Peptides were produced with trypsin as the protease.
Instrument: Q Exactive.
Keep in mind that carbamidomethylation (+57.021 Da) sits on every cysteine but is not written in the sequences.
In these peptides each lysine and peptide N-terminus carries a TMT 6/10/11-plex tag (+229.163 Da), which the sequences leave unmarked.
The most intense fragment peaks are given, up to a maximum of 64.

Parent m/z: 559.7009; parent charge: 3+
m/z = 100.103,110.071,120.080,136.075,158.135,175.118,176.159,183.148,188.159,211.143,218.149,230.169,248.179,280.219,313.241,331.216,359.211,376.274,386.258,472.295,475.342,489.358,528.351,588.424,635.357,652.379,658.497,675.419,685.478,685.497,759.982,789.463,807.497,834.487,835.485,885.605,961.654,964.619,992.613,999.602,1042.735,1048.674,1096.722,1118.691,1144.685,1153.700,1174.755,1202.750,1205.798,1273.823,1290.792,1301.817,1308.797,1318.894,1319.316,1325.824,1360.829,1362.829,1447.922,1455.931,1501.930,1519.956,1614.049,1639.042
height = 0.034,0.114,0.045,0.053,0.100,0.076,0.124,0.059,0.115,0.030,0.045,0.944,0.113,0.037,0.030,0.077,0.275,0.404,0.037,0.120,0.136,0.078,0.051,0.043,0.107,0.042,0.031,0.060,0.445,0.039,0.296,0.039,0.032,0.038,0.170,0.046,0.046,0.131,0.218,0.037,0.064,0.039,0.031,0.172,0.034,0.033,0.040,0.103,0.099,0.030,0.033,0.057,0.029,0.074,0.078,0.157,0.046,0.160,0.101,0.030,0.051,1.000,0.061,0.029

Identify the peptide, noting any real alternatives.
EIYKPLVK
How sure: 99%

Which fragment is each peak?
imm Y 136.075 | tag ion 230.169 | a1 331.216 | b1 359.211 | y1 376.274 | b2 472.295 | y2 475.342 | y3 588.424 | b3 635.357 | y4 685.478 | a4 964.619 | b4 992.613 | y5 1042.735 | a6 1174.755 | b6 1202.750 | y6 1205.798 | a7 1273.823 | b7 1301.817

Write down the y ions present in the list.
y1, y2, y3, y4, y5 and y6.

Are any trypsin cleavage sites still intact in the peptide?
No missed sites.

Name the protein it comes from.
Uncharacterized protein (NEMVEDRAFT_v1g235305, A7SDG1), residues 837 to 844.